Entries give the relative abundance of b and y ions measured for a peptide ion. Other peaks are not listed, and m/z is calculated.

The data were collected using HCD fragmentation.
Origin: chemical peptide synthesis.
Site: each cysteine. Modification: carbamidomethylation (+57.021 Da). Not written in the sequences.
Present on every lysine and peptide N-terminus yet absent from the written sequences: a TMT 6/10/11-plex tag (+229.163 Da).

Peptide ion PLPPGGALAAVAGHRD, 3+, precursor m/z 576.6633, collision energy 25
m/z:134.045 int:82 ion:y1 | m/z:327.670 int:212 ion:y6^2 | m/z:363.188 int:94 ion:y7^2 | m/z:398.707 int:153 ion:y8^2 | m/z:427.205 int:141 ion:y3 |
m/z:440.307 int:106 ion:b2 | m/z:455.249 int:153 ion:y9^2 | m/z:484.226 int:552 ion:y4 | m/z:555.263 int:881 ion:y5 | m/z:654.332 int:599 ion:y6 |
m/z:725.369 int:599 ion:y7 | m/z:748.456 int:188 ion:b6 | m/z:796.406 int:529 ion:y8 | m/z:819.493 int:999 ion:b7 | m/z:932.577 int:129 ion:b8 |
m/z:1074.651 int:129 ion:b10

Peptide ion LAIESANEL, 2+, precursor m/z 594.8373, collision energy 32
m/z:132.102 int:150 ion:y1 | m/z:261.145 int:50 ion:y2 | m/z:343.254 int:190 ion:b1 | m/z:375.187 int:50 ion:y3 | m/z:414.291 int:470 ion:b2 |
m/z:527.375 int:729 ion:b3 | m/z:656.418 int:999 ion:b4 | m/z:743.450 int:809 ion:b5 | m/z:814.487 int:929 ion:b6 | m/z:928.530 int:639 ion:b7 |
m/z:1057.573 int:140 ion:b8

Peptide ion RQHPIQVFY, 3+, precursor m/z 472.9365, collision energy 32
m/z:182.081 int:110 ion:y1 | m/z:326.198 int:40 ion:b3^2 | m/z:329.150 int:40 ion:y2 | m/z:374.724 int:40 ion:b4^2 | m/z:431.266 int:240 ion:b5^2 |
m/z:495.296 int:999 ion:b6^2 | m/z:544.830 int:220 ion:b7^2 | m/z:618.364 int:50 ion:b8^2 | m/z:651.389 int:50 ion:b3 | m/z:861.526 int:20 ion:b5 |
m/z:989.584 int:20 ion:b6